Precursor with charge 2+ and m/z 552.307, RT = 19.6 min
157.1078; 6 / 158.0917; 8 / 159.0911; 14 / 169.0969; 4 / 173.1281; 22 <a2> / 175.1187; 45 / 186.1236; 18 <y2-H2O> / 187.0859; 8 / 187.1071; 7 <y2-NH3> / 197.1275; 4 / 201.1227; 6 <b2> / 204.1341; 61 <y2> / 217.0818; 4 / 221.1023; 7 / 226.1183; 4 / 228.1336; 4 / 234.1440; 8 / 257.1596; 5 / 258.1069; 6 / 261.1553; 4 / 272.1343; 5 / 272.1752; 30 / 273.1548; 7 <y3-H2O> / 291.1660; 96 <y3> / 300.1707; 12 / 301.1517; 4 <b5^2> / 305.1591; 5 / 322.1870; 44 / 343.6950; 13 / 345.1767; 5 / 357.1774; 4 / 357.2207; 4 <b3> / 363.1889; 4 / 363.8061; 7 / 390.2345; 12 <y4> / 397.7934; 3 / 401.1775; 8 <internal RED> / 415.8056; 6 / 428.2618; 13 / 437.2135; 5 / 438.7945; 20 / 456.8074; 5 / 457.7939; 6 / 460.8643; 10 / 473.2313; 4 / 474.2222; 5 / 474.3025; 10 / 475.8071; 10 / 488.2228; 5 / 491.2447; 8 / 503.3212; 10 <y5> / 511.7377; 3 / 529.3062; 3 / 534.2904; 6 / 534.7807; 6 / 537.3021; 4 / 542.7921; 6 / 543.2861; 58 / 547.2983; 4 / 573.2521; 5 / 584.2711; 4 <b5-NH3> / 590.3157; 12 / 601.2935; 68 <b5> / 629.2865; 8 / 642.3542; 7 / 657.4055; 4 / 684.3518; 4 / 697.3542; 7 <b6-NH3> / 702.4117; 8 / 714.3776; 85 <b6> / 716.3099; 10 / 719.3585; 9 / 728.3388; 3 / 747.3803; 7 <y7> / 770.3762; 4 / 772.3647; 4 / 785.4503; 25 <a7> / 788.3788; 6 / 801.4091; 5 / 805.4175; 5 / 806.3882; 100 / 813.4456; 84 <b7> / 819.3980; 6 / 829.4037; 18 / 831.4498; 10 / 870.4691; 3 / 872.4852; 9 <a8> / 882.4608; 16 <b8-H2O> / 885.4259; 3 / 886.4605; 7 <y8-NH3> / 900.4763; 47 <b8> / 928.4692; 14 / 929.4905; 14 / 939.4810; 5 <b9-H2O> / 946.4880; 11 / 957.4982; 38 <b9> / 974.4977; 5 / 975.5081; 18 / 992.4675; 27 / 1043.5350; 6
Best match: SLREDIVSGK 0.99
Modifications: none; Molecular formula: C46H82N14O17; Intensity explained: 45%; Cleavages seen: 7 of 9; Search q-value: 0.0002

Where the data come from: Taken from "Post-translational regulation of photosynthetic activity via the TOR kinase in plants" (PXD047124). The sample was prepared from Nicotiana benthamiana. Experimental condition: material: leaf; treatment: AZD-8055 (TOR inhibitor); dose: 10 µM. The digesting enzyme was trypsin. Acquisition: HCD on Q Exactive.